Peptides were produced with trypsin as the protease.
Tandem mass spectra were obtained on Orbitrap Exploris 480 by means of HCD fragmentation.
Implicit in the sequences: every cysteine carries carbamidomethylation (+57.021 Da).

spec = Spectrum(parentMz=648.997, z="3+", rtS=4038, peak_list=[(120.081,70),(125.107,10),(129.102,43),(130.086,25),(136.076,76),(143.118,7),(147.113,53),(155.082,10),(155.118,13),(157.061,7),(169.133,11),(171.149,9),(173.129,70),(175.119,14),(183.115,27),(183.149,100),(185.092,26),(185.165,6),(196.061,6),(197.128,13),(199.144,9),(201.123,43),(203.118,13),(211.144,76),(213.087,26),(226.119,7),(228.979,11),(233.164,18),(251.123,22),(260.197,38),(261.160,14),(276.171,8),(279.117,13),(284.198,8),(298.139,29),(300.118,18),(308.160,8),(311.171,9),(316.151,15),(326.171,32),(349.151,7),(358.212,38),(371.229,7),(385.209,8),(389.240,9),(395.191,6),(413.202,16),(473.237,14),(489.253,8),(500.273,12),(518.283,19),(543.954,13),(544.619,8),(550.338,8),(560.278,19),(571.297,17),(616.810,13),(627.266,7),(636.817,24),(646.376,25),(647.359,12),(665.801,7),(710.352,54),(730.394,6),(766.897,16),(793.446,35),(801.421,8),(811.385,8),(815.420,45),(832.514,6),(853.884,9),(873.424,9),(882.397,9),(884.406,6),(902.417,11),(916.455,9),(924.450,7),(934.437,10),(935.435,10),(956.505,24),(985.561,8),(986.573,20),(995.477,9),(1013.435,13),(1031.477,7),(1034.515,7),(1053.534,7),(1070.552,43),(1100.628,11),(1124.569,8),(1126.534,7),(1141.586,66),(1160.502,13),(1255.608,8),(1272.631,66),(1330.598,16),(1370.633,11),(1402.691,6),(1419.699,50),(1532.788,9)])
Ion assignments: none made
Best match: none found
Precursor neutral mass: 1943.969 Da